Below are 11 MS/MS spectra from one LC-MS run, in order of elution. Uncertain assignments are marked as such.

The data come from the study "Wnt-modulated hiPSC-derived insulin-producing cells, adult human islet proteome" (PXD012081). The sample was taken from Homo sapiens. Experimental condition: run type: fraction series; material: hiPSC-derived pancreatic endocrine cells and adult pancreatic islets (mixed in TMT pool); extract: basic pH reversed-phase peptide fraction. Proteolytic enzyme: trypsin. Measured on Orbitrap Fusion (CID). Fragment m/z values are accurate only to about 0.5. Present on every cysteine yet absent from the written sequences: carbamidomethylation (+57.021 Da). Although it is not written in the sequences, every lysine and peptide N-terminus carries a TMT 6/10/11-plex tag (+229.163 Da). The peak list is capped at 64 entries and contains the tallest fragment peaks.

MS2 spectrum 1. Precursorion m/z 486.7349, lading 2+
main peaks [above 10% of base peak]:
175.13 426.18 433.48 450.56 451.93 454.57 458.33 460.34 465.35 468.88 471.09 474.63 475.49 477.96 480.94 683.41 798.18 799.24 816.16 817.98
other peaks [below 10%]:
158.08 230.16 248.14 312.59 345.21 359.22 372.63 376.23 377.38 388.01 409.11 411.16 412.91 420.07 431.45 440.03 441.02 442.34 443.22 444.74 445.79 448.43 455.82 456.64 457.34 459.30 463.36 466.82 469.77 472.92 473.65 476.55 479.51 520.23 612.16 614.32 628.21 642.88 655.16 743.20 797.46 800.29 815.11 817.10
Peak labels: no assignments
Best match: no confident match
Neutral mass: 971.455 Da

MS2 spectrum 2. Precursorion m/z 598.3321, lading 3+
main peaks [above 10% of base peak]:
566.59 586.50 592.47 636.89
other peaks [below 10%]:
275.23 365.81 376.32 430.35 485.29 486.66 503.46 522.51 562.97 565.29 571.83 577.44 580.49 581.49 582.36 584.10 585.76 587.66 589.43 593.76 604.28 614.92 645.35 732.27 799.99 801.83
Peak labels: no assignments
Best match: no reliable match
Neutral mass: 1791.974 Da

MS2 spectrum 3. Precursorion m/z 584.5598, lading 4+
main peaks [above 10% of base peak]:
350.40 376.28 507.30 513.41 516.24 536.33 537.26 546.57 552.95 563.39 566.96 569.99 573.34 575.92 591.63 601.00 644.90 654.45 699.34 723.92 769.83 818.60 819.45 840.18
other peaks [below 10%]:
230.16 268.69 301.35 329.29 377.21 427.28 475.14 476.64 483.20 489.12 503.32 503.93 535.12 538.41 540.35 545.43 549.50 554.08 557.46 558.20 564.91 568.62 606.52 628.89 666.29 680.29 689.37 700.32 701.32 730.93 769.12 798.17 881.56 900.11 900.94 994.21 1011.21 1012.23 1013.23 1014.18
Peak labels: {"376.28": "y1", "536.33": "y2", "268.69": "y2++", "699.34": "y3", "350.40": "y3++", "628.89": "y9++", "427.28": "b3++", "540.35": "b5++", "689.37": "b9++", "769.83": "b10++", "513.41": "b10+++", "546.57": "b11+++", "900.94": "b12++", "601.00": "b12+++", "377.21": "y1 isotope", "537.26": "y2 isotope", "700.32": "y3 isotope"}
Best match: EKHPEPGGSCVYCK
Est. probability: 85%
Other contenders: n/a
Explained intensity: 44%
Neutral mass: 2334.210 Da
Stretches of unproven order: E1-H3, P4-E5, P6-S9

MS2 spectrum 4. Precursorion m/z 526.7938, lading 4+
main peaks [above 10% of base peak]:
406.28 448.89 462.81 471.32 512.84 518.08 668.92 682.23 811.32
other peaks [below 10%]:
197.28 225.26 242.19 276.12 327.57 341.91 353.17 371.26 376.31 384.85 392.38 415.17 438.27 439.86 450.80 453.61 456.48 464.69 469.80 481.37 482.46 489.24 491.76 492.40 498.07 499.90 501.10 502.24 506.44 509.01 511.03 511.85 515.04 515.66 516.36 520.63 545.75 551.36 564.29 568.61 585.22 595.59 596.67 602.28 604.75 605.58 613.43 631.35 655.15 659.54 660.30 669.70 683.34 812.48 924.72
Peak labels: no assignments
Best match: no confident match
Neutral mass: 2103.146 Da

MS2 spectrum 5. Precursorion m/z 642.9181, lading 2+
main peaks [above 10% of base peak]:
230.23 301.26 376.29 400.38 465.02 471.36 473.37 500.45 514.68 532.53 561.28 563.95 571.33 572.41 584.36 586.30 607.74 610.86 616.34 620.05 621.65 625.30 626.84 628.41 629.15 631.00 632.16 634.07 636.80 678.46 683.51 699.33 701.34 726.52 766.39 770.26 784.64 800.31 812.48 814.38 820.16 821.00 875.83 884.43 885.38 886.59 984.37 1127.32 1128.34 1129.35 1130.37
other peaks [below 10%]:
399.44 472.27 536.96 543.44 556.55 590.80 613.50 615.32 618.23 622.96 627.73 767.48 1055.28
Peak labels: {"376.29": "y1", "473.37": "y2", "586.30": "y3", "683.51": "y4", "301.26": "b1", "699.33": "b5", "812.48": "b6", "471.36": "b3-H2O", "584.36": "b4-H2O", "634.07": "parent-H2O++", "472.27": "b3-H2O isotope"}
Best match: ASTLPLPK
Est. probability: 75%
Other contenders: n/a
Neutral mass: 1283.822 Da

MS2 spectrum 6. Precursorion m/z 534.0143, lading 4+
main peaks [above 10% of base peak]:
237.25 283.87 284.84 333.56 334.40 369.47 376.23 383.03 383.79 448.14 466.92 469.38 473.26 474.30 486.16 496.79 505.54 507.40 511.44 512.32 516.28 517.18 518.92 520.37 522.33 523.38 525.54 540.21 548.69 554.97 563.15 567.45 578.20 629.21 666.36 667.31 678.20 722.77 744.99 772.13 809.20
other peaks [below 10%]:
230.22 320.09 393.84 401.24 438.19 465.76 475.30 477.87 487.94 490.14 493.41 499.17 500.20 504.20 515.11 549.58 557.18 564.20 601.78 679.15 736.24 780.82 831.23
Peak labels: no assignments
Best match: not identified
Neutral mass: 2132.028 Da

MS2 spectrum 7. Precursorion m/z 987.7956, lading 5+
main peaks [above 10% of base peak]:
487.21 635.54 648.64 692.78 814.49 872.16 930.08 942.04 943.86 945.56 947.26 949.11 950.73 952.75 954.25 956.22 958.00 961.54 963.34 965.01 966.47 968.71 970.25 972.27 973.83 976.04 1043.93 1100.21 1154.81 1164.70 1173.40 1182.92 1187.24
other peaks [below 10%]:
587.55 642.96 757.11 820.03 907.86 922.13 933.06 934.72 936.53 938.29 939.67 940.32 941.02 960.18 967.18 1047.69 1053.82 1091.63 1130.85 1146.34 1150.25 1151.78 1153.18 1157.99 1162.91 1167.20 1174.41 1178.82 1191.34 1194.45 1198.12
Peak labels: no assignments
Best match: none found
Neutral mass: 4933.942 Da

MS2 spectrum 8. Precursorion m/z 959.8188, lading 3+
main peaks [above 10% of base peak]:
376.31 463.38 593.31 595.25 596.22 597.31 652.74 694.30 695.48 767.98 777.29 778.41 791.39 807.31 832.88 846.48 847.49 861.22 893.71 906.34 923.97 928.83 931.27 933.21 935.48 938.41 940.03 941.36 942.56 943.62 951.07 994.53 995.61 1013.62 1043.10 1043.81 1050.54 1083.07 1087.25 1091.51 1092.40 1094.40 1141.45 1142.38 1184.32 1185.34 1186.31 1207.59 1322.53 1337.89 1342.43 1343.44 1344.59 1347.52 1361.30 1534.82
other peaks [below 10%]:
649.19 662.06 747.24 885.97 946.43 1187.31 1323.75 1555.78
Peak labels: no assignments
Best match: no peptide assigned
Neutral mass: 2876.435 Da

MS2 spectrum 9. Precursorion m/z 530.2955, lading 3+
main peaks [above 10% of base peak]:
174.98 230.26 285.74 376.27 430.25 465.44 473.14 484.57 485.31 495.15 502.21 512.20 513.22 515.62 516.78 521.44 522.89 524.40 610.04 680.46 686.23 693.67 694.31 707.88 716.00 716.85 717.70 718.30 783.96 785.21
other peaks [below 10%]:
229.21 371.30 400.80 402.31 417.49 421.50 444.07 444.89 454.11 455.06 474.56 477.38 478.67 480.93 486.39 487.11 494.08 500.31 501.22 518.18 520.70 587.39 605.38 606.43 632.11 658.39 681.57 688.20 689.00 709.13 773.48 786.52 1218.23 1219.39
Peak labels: no assignments
Best match: no reliable match
Neutral mass: 1587.865 Da

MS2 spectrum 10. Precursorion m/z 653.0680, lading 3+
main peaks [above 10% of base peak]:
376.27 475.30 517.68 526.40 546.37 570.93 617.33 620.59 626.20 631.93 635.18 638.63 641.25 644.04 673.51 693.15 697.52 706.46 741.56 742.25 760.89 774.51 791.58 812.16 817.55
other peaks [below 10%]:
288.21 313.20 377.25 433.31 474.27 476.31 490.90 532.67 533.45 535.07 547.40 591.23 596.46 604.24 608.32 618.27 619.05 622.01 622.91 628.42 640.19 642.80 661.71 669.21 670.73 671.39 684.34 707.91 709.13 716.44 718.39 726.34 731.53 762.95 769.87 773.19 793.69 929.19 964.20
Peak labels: {"376.27": "y1", "475.30": "y2", "546.37": "y3", "617.33": "y4", "718.39": "y5", "817.55": "y6", "570.93": "b10++", "620.59": "b11++", "670.73": "b12++", "742.25": "b14++", "791.58": "b15++", "526.40": "b9-H2O++", "697.52": "b13-H2O++", "706.46": "b13++ or y13-H2O++", "377.25": "y1 isotope", "476.31": "y2 isotope", "547.40": "y3 isotope", "618.27": "y4 isotope"}
Best match: QGLNLAATAAVTAAVK
Est. probability: 90%
Other contenders: n/a
Explained intensity: 58%
Neutral mass: 1956.182 Da
Stretches of unproven order: Q1-A10

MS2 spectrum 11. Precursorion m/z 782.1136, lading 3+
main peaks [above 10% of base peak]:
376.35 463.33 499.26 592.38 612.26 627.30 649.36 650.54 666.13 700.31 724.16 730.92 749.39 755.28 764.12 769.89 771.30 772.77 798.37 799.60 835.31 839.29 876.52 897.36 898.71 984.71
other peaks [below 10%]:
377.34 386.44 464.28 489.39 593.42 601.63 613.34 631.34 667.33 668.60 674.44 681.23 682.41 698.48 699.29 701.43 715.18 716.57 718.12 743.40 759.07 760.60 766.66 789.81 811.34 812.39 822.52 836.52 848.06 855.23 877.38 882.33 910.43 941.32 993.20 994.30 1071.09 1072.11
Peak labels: no assignments
Best match: no confident match
Neutral mass: 2343.319 Da